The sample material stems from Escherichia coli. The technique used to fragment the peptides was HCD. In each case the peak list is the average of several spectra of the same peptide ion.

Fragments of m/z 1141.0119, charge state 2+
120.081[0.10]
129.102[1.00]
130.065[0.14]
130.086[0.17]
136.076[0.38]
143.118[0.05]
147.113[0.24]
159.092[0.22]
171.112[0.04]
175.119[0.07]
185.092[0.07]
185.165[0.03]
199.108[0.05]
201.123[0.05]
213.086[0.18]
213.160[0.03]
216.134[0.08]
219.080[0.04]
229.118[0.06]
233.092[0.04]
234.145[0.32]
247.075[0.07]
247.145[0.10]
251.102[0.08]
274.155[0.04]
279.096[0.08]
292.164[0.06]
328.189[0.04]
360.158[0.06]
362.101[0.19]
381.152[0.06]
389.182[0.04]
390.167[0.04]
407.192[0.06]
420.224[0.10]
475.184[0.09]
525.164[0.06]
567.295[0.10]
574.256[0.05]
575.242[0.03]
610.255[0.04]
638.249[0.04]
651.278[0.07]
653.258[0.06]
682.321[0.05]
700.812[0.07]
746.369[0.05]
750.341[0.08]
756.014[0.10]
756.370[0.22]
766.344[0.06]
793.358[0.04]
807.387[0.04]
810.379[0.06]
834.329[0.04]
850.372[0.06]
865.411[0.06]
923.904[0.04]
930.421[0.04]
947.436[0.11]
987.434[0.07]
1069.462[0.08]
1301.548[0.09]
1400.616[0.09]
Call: KYDM[Oxidation]DLVVC[Carbamidomethyl]GHHQDFWSK, probability 99%
Modified residues: oxidation on M4 and carbamidomethylation on C9
Formula: C101H145N27O30S2
Order taken from the database: K1-Y2, M4-L6, C9-H11
Labelled peaks:
y(1) 147.113
y(2) 234.145
y(3) 420.224
y(4) 567.295
y(5) 682.321
y(6) 810.379
y(7) 947.436
y(10) 1301.548
y(10)²⁺ 651.278
y(11) 1400.616
y(11)²⁺ 700.812
y(12)²⁺ 750.341
b(2) 292.164
b(3) 407.192
y(1)-H2O 129.102
y(1)-NH3 130.086
y(2)-H2O 216.134
y(6)-NH3 793.358
b(2)-H2O 274.155
b(3)-H2O 389.182
b(3)-NH3 390.167
LV-CO internal 185.165
DL-CO internal 201.123
LV internal 213.160
DL internal 229.118
YD-CO internal 251.102
YD internal 279.096
DLV internal 328.189
HQD internal 381.152
Imm-F 120.081
Imm-Y 136.076
Imm-W 159.092